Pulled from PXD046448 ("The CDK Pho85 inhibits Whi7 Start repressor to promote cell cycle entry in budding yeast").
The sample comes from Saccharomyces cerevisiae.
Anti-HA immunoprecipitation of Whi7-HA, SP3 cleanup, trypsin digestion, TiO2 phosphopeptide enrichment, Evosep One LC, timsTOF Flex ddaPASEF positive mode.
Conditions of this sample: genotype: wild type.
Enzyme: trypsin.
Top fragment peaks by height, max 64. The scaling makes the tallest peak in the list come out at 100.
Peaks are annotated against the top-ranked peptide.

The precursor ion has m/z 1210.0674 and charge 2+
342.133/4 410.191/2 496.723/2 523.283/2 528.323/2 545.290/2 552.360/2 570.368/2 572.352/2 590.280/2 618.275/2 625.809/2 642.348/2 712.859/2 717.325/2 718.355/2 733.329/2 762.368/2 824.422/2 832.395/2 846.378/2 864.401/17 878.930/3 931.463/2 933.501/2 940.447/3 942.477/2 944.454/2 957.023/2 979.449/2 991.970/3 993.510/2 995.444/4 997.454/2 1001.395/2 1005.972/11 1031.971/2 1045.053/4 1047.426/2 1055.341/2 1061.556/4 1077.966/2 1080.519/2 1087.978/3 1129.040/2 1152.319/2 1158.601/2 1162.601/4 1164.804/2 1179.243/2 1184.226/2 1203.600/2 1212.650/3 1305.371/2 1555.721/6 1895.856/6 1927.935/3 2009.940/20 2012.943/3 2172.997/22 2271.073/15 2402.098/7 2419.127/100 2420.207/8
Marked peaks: 342.133 PED internal, 410.191 y3, 523.283 y4, 552.360 b5-H2O, 570.368 b5, 618.275 PEDIY internal, 712.859 b12++, 846.378 y7-H2O, 864.401 y7, 944.454 b8-H2O, 995.444 y8, 1061.556 b9, 1162.601 b10, 1555.721 b13, 2009.940 b17, 2172.997 b18, 2419.127 precursor
Call: KQVTLTC(+57.02)MVTDFMPEDIYVE (confidence 90%)
Chemical formula: C106H167N23O35S3
Explained intensity: 60%
Backbone bonds with an ion: 8 of 19
Cleavage: one end was not made by the enzyme